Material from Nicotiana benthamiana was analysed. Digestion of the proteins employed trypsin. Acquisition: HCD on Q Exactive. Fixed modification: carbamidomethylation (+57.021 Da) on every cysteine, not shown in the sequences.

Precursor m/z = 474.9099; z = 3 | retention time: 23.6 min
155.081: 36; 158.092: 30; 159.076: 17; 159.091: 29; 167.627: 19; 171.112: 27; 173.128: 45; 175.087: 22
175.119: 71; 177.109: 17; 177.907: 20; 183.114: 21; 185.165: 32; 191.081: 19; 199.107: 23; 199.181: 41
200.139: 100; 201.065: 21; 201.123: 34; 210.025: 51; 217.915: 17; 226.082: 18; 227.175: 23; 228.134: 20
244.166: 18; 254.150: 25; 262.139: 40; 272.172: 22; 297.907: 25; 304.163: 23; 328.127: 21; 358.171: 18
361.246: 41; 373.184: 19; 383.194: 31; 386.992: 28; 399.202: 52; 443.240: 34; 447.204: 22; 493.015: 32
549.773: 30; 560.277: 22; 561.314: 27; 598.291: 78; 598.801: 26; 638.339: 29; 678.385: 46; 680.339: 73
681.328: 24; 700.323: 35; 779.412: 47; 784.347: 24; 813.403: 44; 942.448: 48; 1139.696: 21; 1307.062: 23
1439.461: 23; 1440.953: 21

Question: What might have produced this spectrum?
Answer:
- NIPGVEICHVER, probability 99%

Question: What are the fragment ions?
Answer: y1-NH3 (158.092) | y1 (175.119) | a2 (200.139) | b2 (228.134) | internal-PGV (254.150) | y4-NH3++ (262.139) | y2 (304.163) | internal-PGVE (383.194) | y10+++ (399.202) | y9++ (549.773) | b10++ (560.277) | y10++ (598.291) | y5 (700.323) | y6 (813.403) | y7 (942.448)